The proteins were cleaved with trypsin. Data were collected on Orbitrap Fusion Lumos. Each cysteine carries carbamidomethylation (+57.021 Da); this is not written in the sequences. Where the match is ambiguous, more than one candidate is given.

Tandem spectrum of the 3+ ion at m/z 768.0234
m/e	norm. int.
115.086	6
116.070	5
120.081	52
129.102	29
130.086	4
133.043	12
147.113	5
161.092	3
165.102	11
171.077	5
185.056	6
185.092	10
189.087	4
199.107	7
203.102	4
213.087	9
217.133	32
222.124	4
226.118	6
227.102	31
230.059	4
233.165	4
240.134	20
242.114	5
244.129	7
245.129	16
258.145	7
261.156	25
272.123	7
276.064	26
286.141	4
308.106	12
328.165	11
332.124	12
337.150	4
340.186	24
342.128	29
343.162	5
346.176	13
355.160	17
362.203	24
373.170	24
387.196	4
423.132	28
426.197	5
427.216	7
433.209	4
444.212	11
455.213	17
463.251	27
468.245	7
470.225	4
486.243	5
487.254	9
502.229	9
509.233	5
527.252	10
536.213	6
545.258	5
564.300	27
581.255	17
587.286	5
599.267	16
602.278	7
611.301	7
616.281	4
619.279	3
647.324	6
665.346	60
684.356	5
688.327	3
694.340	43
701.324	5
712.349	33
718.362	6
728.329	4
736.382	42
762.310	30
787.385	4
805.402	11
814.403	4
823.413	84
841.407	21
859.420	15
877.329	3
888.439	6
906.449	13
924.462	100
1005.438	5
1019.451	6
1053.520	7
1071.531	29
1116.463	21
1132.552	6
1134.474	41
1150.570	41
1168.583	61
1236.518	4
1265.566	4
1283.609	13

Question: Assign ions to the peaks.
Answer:
  924.46 y9
  823.41 y8
  1168.58 y11
  665.35 y6
  120.08 F immonium
  694.34 b6-H2O
  736.38 y7
  1134.47 b9
  1150.57 y11-H2O
  712.35 b6
  217.13 internal PF-CO
  227.10 b4-NH3²⁺
  762.31 internal PEIFCD
  342.13 internal DPE
  1071.53 y10
  129.10 y1-H2O
  423.13 internal FCD
  564.30 y5
  463.25 y4
  276.06 internal CD
  261.16 y2
  340.19 internal PEI
  373.17 b3
  362.20 y3
  1116.46 b9-H2O
  841.41 b7-H2O
  240.13 b2-H2O
  581.26 b5-H2O
  455.21 internal DPEI
  355.16 b3-H2O
  599.27 b5
  245.13 internal PF
  859.42 b7
  346.18 internal PFT
  1283.61 y12
  906.45 y9-H2O
  133.04 C(cam) immonium
  308.11 internal FC
  805.40 y8-H2O
  328.17 internal PFT-H2O
  185.09 internal DP-CO
  487.25 internal PEIF
  213.09 internal DP
  258.15 b2
  244.13 y2-NH3
  1053.52 y10-H2O
  536.21 internal IFCD
  1019.45 b8
  147.11 y1
  684.36 a6
  171.08 internal TS-H2O
  470.23 b4
  433.21 internal PFTS
  203.10 internal TT
  130.09 y1-NH3
  189.09 internal TS
  161.09 internal TS-CO

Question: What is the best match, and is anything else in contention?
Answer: EKDPEIFCDPFTSATTTTNK
Confidence in the match: 0.99
Other candidates: none in contention

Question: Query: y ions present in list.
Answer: y1, y2, y3, y4, y5, y6, y7, y8, y9, y10, y11 and y12.

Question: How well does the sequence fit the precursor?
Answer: The computed m/z is 768.0230; the error is therefore +0.6 ppm.

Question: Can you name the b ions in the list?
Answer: b2, b3, b4, b5, b6, b7, b8 and b9.